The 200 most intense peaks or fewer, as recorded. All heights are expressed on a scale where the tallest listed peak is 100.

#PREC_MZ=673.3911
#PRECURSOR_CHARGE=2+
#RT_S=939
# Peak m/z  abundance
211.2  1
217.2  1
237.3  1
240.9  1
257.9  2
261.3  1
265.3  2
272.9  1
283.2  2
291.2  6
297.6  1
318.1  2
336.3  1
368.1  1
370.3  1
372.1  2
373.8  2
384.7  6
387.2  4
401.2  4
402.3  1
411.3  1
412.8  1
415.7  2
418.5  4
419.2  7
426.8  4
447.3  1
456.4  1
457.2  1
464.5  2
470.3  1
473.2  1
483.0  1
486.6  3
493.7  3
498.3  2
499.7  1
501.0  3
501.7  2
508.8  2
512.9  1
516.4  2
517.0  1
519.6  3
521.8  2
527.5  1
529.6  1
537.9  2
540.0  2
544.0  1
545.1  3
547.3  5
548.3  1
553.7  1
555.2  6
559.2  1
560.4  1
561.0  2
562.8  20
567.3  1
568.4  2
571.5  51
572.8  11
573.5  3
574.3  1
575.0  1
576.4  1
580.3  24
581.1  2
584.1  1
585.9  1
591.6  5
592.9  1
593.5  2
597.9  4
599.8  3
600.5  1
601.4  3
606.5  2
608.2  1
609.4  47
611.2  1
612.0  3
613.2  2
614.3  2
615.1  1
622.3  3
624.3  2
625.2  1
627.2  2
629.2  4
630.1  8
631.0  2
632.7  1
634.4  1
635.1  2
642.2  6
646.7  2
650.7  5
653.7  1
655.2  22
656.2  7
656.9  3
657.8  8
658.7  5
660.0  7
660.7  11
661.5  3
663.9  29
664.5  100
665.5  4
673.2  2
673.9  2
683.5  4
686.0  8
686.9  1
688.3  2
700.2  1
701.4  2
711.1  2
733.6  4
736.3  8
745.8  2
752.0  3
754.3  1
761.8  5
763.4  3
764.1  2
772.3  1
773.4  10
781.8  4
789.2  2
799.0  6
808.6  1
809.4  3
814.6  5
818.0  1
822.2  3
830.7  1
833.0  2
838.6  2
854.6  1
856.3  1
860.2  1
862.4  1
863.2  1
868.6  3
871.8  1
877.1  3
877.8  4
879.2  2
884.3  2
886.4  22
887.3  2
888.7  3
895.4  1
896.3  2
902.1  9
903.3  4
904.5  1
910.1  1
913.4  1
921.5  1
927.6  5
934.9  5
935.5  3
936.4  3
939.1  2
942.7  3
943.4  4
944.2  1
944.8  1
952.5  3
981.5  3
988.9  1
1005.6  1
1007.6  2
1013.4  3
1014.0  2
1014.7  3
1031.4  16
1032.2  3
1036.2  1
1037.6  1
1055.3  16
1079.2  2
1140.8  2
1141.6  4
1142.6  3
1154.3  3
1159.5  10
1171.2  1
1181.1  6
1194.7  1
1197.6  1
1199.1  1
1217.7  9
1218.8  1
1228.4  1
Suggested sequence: SVQEEIIKKSGK
ID confidence: firm, 99%
Molecular formula: C58H104N16O20 | Calculated mass: 1344.7613 Da | Precursor error: +4.7 ppm | Intensity explained: 38% | Bonds covered: 10 of 11 | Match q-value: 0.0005 | Neutral mass: 1344.768 Da | Order not shown by the fragments: G11-K12
Peak identities:
- p-H2O++, 664.5
- b10++, 571.5
- y10++, 580.3
- b10-H2O++, 562.8
- b9, 1055.3
- y9, 1031.4
- b5, 572.8
- y10, 1159.5
- y7, 773.4
- y8, 902.1
- y11++, 630.1
- b6, 686.0
- y4, 419.2
- y6-H2O, 642.2
- b7, 799.0
- y5, 547.3
- y8 isotope, 903.3
- y9 isotope, 1032.2
- y9-H2O, 1013.4
- a5, 545.1
- y5 isotope, 548.3
- b6 isotope, 686.9

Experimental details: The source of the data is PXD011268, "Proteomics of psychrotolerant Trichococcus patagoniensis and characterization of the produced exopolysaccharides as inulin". Source species: Trichococcus patagoniensis. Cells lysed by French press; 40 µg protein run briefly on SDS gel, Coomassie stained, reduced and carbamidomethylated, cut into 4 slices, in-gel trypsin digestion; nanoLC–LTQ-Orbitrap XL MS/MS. The sample was digested using trypsin. Acquired with CID fragmentation. MS2 resolution: low (0.5 m/z tolerance).